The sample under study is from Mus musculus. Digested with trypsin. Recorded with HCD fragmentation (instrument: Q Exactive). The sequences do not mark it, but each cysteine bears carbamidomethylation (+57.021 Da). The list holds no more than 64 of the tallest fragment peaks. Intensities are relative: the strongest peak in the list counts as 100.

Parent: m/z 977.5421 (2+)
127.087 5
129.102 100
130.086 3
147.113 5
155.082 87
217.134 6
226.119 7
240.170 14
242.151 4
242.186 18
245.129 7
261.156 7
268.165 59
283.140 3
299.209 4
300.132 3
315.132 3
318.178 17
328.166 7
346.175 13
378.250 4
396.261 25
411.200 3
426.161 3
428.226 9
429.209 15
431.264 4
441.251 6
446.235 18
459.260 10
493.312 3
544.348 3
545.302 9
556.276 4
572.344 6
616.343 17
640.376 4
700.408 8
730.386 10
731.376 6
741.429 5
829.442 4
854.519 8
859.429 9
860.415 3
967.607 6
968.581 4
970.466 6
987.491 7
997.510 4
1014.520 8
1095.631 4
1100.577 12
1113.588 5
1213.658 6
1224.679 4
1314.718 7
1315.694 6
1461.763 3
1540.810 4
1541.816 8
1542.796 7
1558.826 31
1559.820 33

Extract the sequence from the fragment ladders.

For precursor m/z 977.5421 and charge 2+: neutral mass 1953.070 Da.

y series, read from the C-terminus, starting from water plus a proton (19.018):
y1 147.113: +128.095 = K
y2 261.156: +114.043 = N
y3 318.178: +57.022 = G
y4 446.235: +128.057 = Q
y5 545.302: +99.067 = V
y6 616.343: +71.041 = A
y7 730.386: +114.043 = N
y8 859.429: +129.043 = E
y9 987.491: +128.062 = Q
y10 1100.577: +113.086 = L/I
y11 1213.658: +113.081 = L/I
y12 1314.718: +101.060 = T
y14 1558.826: +244.108 = maybe F + P, or L/I + M, or M(+15.99) + P; order not shown
Step from the last y ion to MH+: 395.25 = residues not identified by this step

Reading the b ions from the N-terminus, with a proton (1.007) as the start:
b2 155.082: +154.075 = maybe G + P; order not shown
b3 268.165: +113.083 = L/I
b4 396.261: +128.096 = K
b5 493.312: +97.051 = P
b6 640.376: +147.064 = F
b7 741.429: +101.053 = T
b8 854.519: +113.090 = L/I
b9 967.607: +113.088 = L/I

So far the sequence reads <gap 154.075>LKPFTLLQENAVQGNK, with masses in place of the unread parts. Mass does not tell L from I, so L stands for either.

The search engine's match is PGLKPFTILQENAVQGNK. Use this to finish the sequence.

154.075: PG, 154.074 by calculation
Peptide mass: 1953.068 Da (calculated).

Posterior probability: 0.99
Peak identities:
ion	m/z
y(1)-H2O	129.102
b(2)	155.082
b(3)	268.165
y(14) iso1	1559.820
y(14)	1558.826
b(4)	396.261
int(LK)	242.186
y(4)	446.235
y(3)	318.178
y(6)	616.343
y(4)-NH3	429.209
a(3)	240.170
int(PFT)	346.175
y(10)	1100.577
int(PFTI)	459.260
y(7)	730.386
y(5)	545.302
y(8)	859.429
y(4)-H2O	428.226
int(PFTILQ)	700.408
b(8)	854.519
y(14)-NH3	1541.816
int(PFT-H2O)	328.166
y(2)	261.156
y(9)	987.491
y(12)	1314.718
int(PF)	245.129
y(11)	1213.658
y(13)^2+	731.376
int(PFTIL)	572.344
y(9)-NH3	970.466
b(9)	967.607
int(PF-CO)	217.134
y(1)	147.113
a(2)	127.087
b(7)	741.429
b(11)	1224.679
b(6)	640.376
int(GLK)	299.209
b(4)-H2O	378.250
int(LQ)	242.151
y(14)-H2O	1540.810
y(13)	1461.763
y(1)-NH3	130.086
b(5)	493.312
int(ENA)	315.132
int(QGN)	300.132